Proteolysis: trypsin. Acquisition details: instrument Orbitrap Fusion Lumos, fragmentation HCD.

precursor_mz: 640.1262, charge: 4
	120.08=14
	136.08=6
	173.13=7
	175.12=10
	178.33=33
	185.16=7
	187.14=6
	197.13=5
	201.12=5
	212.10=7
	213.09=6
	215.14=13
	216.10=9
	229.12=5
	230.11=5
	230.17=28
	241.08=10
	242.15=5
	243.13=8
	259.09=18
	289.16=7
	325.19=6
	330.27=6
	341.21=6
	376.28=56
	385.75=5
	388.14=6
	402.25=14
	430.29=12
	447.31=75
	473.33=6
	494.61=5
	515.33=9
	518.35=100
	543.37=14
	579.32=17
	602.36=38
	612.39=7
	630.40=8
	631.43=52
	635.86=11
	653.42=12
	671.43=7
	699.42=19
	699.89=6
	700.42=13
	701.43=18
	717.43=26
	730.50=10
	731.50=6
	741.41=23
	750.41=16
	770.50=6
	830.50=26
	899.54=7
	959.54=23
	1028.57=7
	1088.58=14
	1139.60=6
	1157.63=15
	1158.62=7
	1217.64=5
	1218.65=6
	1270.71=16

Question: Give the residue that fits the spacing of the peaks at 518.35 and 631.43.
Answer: The gap is 113.08, which matches leucine or isoleucine (L/I), residue mass 113.08.

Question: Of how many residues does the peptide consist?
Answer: Residues: 19.

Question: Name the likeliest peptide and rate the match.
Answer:
1. ELAK[TMT6plex]VEEEIQTLSQVLAAK[TMT6plex] 99%

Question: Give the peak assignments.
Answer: 173.13 int(LS-CO); 201.12 int(LS); 212.10 int(QT-H2O); 215.14 a2; 216.10 int(SQ); 229.12 int(VE); 230.11 int(QT); 230.17 intact tag; 241.08 int(EE-H2O); 242.15 int(IQ); 243.13 b2; 259.09 int(EE); 376.28 y1; 385.75 b5++; 388.14 int(EEE); 430.29 y2-NH3; 447.31 y2; 518.35 y3; 579.32 b8++; 631.43 y4; 635.86 b9++; 653.42 b4-H2O; 671.43 b4; 699.89 b10++; 730.50 y5; 741.41 b11-H2O++; 750.41 b11++; 770.50 b5; 899.54 b6; 1028.57 b7; 1139.60 b8-H2O; 1157.63 b8; 1270.71 b9

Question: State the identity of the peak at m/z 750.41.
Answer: m/z 750.41 corresponds to b11++, i.e. the first 11 residues (ELAKVEEEIQT), charge 2+.

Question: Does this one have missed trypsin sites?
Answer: Yes: after K4 (1 in all).